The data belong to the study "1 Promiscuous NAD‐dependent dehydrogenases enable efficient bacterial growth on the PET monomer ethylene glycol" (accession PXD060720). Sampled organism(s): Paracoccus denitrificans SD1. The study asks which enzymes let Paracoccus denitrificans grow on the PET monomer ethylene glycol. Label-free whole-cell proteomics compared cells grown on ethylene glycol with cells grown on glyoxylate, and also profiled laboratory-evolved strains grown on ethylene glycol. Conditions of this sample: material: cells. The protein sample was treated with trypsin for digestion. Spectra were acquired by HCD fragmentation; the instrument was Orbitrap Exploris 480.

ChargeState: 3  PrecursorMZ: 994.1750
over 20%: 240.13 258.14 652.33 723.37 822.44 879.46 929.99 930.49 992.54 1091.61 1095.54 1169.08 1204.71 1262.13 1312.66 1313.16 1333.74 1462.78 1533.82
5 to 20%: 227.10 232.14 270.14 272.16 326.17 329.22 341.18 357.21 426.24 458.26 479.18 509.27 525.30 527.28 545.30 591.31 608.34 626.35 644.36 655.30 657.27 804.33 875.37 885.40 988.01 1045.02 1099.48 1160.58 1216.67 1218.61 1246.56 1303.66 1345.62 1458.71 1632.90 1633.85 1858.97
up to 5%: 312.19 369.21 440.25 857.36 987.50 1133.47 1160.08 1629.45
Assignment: GSLVTSVFTDDPEVAEELVLGVAPWHGR (firm, 99%)
Formula: C134H206N34O43
Share of listed intensity explained: 87%
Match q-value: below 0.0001
Measured neutral mass: 2979.503 Da
Order not fixed by the main ion series: G1-L3, P12-E13, P24-H26, G27-R28
Interpreted peaks:
  879.46 y8
  652.33 y5
  723.37 y6
  240.13 b3-H2O
  992.54 y9
  930.49 y17²⁺ M+1
  1169.08 y21²⁺
  929.99 y17²⁺
  258.14 b3
  1533.82 y14
  1313.16 y24²⁺ M+1
  1462.78 y13
  1091.61 y10
  1204.71 y11
  1333.74 y12
  1095.54 y20²⁺
  1312.66 y24²⁺
  822.44 y7
  1262.13 y23²⁺
  329.22 a4
  1858.97 y17
  232.14 y2
  1218.61 y22²⁺
  626.35 b7-H2O
  527.28 b6-H2O
  1160.58 y21-NH3²⁺
  357.21 b4
  1045.02 y19²⁺
  479.18 FTDD internal
  458.26 b5
  1632.90 y15
  545.30 b6
  1303.66 y24-H2O²⁺
  644.36 b7
  326.17 PEV internal
  227.10 PE internal
  987.50 y18²⁺
  1160.08 y21-H2O²⁺
  440.25 b5-H2O